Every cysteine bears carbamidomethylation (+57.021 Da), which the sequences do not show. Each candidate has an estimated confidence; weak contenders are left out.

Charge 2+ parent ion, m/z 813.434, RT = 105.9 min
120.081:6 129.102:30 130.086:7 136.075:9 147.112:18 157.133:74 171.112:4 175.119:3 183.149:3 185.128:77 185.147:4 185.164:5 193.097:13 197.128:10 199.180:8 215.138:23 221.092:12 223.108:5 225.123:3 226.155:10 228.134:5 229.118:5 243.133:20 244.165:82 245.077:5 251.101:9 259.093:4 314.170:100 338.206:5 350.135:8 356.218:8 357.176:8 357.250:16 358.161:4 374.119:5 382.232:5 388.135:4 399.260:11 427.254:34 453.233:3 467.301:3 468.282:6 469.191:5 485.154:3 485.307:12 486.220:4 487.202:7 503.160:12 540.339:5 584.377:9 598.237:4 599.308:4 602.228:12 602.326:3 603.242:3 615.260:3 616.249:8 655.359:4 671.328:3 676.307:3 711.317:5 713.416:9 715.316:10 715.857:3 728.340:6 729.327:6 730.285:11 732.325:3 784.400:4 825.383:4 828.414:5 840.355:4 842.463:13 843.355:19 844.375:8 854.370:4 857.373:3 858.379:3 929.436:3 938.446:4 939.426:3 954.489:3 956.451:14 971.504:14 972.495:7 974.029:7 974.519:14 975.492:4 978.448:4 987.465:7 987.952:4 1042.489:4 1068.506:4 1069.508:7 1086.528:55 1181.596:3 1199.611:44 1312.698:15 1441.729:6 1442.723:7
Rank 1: AIEILDEEEVQIPK
Match probability: 0.99
Lower-ranked matches: n/a
Calculated monoisotopic mass: 1624.8560 Da
Explained intensity: 71%
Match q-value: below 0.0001
Source protein: LexA repressor (lexA, A0ABM5LXG6)
Position in protein: 65-78
Organism: Bacillus atrophaeus
Residues the ladder does not order: A1-I2
Explained peaks:
* 147.112 = y1
* 244.165 = y2
* 357.250 = y3
* 485.307 = y4
* 584.377 = y5
* 713.416 = y6
* 842.463 = y7
* 971.504 = y8
* 1086.528 = y9
* 1199.611 = y10
* 1312.698 = y11
* 1441.729 = y12
* 185.128 = b2
* 314.170 = b3
* 427.254 = b4
* 540.339 = b5
* 655.359 = b6
* 784.400 = b7
* 1042.489 = b9
* 129.102 = y1-18
* 130.086 = y1-17
* 226.155 = y2-18
* 468.282 = y4-17
* 1068.506 = y9-18
* 1069.508 = y9-17
* 1181.596 = y10-18
* 157.133 = a2
* 399.260 = a4
* 215.138 = int IE-28
* 225.123 = int IE-18
* 228.134 = int VQ
* 229.118 = int LD
* 243.133 = int IE
* 245.077 = int DE
* 259.093 = int EE
* 338.206 = int IEI-18
* 356.218 = int IEI
* 357.176 = int EVQ
* 358.161 = int LDE
* 374.119 = int DEE
* 388.135 = int EEE
* 486.220 = int EEVQ
* 487.202 = int LDEE
* 503.160 = int DEEE
* 1442.723 = y12 13C

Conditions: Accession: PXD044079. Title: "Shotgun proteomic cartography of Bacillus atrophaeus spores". Sample source (organism): Bacillus atrophaeus ATCC 9372. Experimental condition: strain: ATCC 9372; material: spores; extract: SDS-PAGE single band, trypsin digest. Digestion was done with trypsin. MS used: Q Exactive HF.